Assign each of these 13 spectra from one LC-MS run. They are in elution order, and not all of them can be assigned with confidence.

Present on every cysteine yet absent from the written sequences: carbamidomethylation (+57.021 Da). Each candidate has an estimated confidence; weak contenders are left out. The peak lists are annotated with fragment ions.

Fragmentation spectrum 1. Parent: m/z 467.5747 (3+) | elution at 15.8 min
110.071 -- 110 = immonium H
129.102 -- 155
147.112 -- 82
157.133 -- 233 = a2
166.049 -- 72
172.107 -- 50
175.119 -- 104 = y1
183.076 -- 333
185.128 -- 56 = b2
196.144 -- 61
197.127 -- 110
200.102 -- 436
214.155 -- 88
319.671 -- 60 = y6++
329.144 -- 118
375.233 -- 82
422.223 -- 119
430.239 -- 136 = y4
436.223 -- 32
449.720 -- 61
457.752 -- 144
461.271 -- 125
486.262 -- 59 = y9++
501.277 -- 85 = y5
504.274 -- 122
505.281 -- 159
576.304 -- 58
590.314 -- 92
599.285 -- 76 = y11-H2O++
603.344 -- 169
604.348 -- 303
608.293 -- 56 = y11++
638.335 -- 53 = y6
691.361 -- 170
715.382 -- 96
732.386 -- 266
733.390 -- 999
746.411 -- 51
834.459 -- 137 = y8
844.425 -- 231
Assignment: AIEDHPVHAPASR at M+1 (99%)
Modifications: none; Neutral mass: 1399.702 Da (M+1 peak); Order not fixed by the main ion series: A1-I2, E3-D4, P6-V7, P10-S12

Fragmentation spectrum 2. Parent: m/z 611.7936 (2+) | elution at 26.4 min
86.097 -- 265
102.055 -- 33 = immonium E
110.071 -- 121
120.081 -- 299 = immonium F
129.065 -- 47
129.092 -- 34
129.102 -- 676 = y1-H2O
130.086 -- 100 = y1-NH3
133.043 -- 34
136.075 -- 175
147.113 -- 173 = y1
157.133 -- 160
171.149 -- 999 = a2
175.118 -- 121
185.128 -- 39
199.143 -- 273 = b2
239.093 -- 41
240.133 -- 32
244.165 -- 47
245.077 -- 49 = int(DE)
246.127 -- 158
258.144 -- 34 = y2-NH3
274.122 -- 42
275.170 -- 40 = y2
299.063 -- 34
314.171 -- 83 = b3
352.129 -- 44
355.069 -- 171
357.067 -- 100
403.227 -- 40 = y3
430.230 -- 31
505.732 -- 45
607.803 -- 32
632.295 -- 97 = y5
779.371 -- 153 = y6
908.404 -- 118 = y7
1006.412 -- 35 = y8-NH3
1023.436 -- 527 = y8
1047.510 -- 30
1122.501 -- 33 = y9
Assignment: VVDEFNDQQK at M+1 (99%)
Modifications: none; Neutral mass: 1221.573 Da (M+1 peak); Order not fixed by the main ion series: N6-D7

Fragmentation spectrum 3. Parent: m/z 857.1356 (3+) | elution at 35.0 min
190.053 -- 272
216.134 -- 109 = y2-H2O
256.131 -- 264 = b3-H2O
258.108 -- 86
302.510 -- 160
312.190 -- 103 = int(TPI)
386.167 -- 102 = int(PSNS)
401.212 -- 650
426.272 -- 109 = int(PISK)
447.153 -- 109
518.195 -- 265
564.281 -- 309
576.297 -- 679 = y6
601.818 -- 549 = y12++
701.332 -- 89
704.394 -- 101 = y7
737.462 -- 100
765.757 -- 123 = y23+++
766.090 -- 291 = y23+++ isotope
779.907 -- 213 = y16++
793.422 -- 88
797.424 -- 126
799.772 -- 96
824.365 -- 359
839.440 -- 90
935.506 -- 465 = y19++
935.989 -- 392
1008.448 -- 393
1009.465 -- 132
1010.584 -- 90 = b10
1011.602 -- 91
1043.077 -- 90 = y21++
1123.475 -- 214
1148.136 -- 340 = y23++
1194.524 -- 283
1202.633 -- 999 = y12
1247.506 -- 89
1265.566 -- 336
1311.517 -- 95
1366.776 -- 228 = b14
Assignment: ATTPISKPLTPTSAPSNSLKPSASSK at M+1 (90%)
Modifications: none; Neutral mass: 2568.385 Da (M+1 peak); Order not fixed by the main ion series: A1-T3, P4-I5, S6-K7, P8-T10, P11-A14, P15-L19, P21-K26

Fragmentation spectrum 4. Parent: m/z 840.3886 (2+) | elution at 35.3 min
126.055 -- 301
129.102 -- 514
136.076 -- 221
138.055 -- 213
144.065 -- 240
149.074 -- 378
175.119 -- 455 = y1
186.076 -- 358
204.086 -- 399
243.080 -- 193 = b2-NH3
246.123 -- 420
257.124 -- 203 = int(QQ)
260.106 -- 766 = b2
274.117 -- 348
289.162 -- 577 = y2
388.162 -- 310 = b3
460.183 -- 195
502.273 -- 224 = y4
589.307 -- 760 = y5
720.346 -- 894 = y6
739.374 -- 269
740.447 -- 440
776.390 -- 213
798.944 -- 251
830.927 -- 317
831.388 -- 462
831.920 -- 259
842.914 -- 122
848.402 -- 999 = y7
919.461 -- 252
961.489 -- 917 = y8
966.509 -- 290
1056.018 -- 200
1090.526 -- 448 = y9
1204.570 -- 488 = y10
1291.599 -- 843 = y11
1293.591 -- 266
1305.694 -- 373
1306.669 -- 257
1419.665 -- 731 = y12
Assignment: MQQSNELQMSNVNR at M+1 (99%)
Modifications: none; Neutral mass: 1678.763 Da (M+1 peak); Order not fixed by the main ion series: M1-Q2, N11-V12

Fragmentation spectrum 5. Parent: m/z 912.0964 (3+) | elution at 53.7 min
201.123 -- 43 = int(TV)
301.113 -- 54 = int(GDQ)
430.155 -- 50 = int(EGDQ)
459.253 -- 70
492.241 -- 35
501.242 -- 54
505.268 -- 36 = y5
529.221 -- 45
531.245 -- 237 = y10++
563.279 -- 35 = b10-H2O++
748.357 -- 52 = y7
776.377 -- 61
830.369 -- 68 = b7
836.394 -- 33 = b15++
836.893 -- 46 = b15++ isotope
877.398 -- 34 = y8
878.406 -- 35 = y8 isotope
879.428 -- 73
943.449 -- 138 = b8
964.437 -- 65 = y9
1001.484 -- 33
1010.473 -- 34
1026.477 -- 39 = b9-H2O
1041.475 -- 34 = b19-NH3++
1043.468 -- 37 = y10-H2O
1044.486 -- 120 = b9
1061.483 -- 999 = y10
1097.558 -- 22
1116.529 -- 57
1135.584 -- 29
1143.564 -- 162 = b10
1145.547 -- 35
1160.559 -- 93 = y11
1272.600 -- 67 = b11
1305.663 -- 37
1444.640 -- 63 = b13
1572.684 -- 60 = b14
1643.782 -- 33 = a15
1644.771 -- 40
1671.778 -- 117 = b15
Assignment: DDSRLNEITVEGDQVPSENESSGVR at M+2 (99%)
Modifications: none; Neutral mass: 2733.267 Da (M+2 peak); Order not fixed by the main ion series: D1-E7, G12-D13, N19-E20, S21-R25

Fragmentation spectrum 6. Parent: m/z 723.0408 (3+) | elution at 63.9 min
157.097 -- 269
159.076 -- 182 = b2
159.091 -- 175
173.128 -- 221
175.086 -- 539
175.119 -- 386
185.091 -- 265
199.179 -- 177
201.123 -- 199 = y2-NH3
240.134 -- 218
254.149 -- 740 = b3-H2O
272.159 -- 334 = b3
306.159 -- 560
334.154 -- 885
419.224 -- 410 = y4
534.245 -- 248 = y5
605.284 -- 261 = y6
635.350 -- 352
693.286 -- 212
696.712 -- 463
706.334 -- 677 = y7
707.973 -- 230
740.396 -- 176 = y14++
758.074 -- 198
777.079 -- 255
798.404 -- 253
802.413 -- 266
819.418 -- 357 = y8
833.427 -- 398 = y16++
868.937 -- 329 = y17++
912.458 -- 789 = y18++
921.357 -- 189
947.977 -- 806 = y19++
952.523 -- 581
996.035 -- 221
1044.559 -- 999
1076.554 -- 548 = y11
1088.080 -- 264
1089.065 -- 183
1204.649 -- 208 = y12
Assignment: ASIASAADQFKGSLLTADSNAK at M+1 (99%)
Modifications: none; Neutral mass: 2166.101 Da (M+1 peak); Order not fixed by the main ion series: A1-S2, A7-D8, Q9-F10, G12-L14, S19-K22

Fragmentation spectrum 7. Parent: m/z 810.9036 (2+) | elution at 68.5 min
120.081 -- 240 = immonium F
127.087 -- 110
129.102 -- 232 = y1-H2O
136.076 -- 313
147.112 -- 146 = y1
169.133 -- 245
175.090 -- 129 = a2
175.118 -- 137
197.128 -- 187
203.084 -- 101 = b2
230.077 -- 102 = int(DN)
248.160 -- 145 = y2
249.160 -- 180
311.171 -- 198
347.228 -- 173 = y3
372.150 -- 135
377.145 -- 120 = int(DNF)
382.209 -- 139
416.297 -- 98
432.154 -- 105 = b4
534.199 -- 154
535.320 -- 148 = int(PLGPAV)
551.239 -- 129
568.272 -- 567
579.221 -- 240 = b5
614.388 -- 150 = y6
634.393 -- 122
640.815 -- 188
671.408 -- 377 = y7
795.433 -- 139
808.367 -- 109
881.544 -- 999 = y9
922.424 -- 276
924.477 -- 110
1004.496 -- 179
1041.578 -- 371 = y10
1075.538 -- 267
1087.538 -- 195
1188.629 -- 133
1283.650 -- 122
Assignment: AMDNFCPLGPAVVTK at M+1 (99%)
Modifications: only the fixed ones; Neutral mass: 1619.793 Da (M+1 peak); Order not fixed by the main ion series: A1-M2, D3-N4, P7-L8, P10-V12

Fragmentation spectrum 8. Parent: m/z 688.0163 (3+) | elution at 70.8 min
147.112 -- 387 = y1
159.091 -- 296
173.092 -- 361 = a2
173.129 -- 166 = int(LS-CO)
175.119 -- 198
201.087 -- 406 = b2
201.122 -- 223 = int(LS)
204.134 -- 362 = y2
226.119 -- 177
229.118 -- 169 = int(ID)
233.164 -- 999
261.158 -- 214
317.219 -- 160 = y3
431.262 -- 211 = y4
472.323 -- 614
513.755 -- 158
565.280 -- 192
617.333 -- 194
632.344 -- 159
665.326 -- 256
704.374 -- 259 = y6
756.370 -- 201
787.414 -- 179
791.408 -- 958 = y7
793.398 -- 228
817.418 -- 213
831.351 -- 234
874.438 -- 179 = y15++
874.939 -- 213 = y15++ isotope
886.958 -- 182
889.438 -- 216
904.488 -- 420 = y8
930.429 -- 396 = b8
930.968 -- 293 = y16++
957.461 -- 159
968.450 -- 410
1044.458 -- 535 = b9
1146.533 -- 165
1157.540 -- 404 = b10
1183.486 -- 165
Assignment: AEIDTREDNLLSCINLGK at M+1 (99%)
Modifications: only the fixed ones; Neutral mass: 2061.027 Da (M+1 peak); Order not fixed by the main ion series: A1-E2, D4-D8, C13-I14

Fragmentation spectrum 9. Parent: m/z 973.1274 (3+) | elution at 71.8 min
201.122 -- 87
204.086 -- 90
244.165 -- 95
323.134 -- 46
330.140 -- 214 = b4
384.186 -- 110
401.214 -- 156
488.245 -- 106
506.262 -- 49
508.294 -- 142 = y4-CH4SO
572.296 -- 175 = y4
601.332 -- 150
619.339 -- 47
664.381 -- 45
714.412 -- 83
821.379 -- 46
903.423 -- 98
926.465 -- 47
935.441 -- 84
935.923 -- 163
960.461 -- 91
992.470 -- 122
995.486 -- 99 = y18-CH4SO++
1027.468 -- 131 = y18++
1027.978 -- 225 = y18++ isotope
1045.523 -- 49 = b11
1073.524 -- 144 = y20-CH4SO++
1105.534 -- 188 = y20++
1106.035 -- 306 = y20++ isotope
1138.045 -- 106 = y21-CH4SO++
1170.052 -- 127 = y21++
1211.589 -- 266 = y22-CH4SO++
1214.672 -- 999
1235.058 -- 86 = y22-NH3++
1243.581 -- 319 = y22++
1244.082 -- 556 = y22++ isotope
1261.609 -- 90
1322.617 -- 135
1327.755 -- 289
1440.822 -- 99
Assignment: ASNGVFEGVAIGGDRYPGTTFMDHIM(ox)R at M+3 (80%); alternatively something unlisted (20%)
Neutral mass: 2916.360 Da (M+3 peak)

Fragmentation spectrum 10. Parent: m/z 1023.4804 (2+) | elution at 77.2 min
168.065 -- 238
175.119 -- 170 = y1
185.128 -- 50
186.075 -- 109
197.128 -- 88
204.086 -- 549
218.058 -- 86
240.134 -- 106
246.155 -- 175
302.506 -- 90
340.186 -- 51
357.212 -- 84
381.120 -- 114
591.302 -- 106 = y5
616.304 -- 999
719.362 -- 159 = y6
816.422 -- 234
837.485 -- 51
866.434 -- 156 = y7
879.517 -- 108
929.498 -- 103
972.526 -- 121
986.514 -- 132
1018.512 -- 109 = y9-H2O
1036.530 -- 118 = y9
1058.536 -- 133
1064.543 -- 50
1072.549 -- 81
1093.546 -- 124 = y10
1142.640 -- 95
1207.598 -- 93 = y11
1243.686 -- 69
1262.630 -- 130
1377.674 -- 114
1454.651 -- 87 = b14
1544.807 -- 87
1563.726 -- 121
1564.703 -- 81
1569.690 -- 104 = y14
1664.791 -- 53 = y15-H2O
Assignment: TFGGIDSCNGGIFQTSLDR at M+1 (90%)
Modifications: only the fixed ones; Neutral mass: 2044.946 Da (M+1 peak); Order not fixed by the main ion series: T1-I5, D6-C8, G11-I12, T15-D18

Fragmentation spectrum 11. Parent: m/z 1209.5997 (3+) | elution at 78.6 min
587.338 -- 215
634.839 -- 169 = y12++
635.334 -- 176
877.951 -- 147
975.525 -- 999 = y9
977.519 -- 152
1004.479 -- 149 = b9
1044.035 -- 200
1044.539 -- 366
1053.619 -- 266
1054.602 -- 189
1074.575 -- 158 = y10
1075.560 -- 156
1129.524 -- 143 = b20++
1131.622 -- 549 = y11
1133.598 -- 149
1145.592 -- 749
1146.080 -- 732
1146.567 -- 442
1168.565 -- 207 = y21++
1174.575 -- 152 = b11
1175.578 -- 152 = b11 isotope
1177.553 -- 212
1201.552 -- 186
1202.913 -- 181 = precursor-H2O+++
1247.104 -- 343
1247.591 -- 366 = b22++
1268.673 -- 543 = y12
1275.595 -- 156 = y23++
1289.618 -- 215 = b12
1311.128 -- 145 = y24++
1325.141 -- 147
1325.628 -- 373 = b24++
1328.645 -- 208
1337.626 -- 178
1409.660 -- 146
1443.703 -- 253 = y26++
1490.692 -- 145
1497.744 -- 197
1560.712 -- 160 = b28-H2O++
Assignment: TISAQTHHQAVDFN(deam)IFEGMEVHGVPEYVVVGGR at M+2 (65%); alternatively TISAQTHHQAVDFNIFEGMEVHGVPEYVVVGGR at M+3 (25%)
The extra dalton could be deamidation or an isotope peak.
Neutral mass: 3625.777 Da (M+2 peak)

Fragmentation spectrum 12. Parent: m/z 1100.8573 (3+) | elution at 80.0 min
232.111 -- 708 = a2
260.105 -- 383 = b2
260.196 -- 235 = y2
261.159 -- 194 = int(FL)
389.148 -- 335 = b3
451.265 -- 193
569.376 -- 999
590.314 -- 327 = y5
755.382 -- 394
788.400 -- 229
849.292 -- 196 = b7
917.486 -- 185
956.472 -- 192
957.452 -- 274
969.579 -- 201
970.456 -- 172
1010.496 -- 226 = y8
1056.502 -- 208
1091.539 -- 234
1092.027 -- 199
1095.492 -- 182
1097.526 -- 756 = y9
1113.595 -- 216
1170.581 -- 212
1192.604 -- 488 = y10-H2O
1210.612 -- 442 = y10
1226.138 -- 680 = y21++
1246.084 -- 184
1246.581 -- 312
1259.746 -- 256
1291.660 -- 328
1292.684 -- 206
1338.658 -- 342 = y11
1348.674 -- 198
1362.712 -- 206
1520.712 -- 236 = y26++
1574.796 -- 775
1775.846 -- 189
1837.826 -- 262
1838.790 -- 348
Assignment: CVESEDEPPTKGKEDFLQLSCFISQDLK at M+1 (90%)
Modifications: only the fixed ones; Neutral mass: 3299.550 Da (M+1 peak); Order not fixed by the main ion series: C1-V2, S4-E7, P8-L17, C21-I23, S24-D26, L27-K28

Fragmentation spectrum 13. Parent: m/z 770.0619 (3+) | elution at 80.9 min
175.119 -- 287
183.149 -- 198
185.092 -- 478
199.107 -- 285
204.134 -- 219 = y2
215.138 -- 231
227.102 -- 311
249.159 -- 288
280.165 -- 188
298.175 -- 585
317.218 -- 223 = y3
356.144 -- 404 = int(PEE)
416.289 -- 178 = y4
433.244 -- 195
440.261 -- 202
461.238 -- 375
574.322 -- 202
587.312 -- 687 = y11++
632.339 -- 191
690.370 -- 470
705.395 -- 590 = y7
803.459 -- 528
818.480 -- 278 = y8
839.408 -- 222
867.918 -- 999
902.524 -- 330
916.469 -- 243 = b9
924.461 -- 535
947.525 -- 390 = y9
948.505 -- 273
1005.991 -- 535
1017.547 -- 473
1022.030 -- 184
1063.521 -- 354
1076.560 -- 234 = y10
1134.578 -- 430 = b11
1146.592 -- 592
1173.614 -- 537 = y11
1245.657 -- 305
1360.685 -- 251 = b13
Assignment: VSTSQGDKIFAPEEISAMVLGK at M+1 (90%)
Modifications: none; Neutral mass: 2307.164 Da (M+1 peak); Order not fixed by the main ion series: V1-I9, F10-A11, S16-M18, G21-K22
Probably co-isolated: SPIYLGSTEDVEDVLNCIKR/3 at m/z 770.05, with 175.119 [y1] | 185.092 [b2] | 298.175 [b3] | 461.238 [b4] | 574.322 [b5] | 690.370 [y5] | 803.459 [y6] | 902.524 [y7] | 1017.547 [y8] | 1146.592 [y9] | 1245.657 [y10]

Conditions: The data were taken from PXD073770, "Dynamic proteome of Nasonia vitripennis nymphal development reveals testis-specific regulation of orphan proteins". Source organism: Nasonia vitripennis. Enzyme: trypsin. Recorded on Q Exactive HF.